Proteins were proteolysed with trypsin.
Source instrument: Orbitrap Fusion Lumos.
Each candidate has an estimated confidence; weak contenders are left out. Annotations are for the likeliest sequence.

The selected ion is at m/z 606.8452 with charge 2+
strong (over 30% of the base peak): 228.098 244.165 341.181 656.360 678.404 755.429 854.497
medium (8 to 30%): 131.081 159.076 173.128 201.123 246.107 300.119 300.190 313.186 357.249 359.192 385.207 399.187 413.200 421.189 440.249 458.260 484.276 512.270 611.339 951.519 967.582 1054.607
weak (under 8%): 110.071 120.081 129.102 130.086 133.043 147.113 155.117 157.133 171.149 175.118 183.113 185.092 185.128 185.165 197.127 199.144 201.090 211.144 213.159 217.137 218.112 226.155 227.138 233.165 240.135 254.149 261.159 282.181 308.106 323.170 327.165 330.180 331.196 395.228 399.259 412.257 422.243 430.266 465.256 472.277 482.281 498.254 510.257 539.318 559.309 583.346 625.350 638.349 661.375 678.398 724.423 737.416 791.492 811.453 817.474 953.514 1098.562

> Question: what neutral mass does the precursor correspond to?
Using (m/z − 1.00728) × 2, the mass is 1211.676 Da.

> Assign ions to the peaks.
y1+ +K 147.113, y2+ +P 244.165, y3+ +I 357.249, y4+ +D 472.277, y5+ +S 559.309, y6+ +P 656.360, y7+ +V 755.429, y8+ +V 854.497, y9+ +L 967.582, y10+ +S 1054.607, b2+ +SA 159.076, b3+ +S 246.107, b4+ +L 359.192, b5+ +V 458.260, y1-H2O+ 129.102, y1-NH3+ 130.086, y2-H2O+ 226.155, y2-NH3+ 227.138, y6-H2O+ 638.349, y7-H2O+ 737.416, b3-H2O+ 228.098, b4-H2O+ 341.181, b5-H2O+ 440.249, b6-H2O+ 539.318, b10-H2O+ 951.519, a2+ 131.081, a3+ 218.112, a4+ 331.196, a5+ 430.266, VV-CO internal 171.149, SL-CO internal 173.128, SL-H2O internal 183.113, PS internal 185.092, LV-CO internal 185.165, VP internal 197.127, VV internal 199.144, SL internal 201.123, IP internal 211.144, LV internal 213.159, SLV-H2O internal 282.181, PSD internal 300.119, SLV internal 300.190, VPSD internal 399.187, SLVV internal 399.259, PSDI internal 413.200, PSDIP internal 510.257

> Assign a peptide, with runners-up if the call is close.
SASLVVPSDIPK, probability 99%

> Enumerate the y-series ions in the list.
y1, y2, y3, y4, y5, y6, y7, y8, y9 and y10.